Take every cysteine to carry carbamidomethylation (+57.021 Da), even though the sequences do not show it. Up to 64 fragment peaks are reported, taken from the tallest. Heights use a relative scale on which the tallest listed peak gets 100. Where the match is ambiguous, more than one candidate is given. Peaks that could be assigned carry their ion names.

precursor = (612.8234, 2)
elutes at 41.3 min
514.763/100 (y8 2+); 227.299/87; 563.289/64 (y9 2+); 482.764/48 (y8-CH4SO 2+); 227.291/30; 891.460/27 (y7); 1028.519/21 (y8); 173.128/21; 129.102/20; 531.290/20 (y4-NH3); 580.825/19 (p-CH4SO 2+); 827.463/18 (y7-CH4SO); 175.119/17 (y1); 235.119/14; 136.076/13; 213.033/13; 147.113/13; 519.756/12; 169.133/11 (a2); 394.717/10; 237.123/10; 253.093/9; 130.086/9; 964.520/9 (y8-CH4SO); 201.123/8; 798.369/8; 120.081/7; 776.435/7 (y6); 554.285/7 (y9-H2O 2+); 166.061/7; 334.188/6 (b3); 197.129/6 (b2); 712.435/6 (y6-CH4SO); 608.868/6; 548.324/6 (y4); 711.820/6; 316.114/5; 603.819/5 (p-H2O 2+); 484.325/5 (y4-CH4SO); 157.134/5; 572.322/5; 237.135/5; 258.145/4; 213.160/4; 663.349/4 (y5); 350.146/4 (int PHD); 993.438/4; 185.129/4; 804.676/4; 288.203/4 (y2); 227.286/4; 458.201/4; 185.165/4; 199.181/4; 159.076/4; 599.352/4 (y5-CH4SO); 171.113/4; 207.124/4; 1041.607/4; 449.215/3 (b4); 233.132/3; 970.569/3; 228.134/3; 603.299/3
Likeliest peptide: VPHDLDM(ox)LLR
How sure: 99%
Not ruled out: none found
Chemical formula: C53H89N15O16S
Precursor error: -0.8 ppm
Cleavages seen: 8 of 9
Protein: Phospholipid transfer protein (PLTP, P55058)
Residues: 295-304
Protein's organism: Homo sapiens
Neutral mass: 1223.632 Da
Order not fixed by the main ion series: M7-L8

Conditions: This one is from Homo sapiens. Carotid endarterectomy specimens from symptomatic and asymptomatic patients were dissected into the maximally diseased plaque zone and adjacent marginal zones. Extracellular vesicles were isolated from each region and profiled by label-free proteomics alongside a subset of intact tissues. The aim is to see how the plaque vesicle proteome differs by symptom status and tissue region. The digesting enzyme was trypsin. Instrument = Orbitrap Exploris 480; fragmentation = HCD.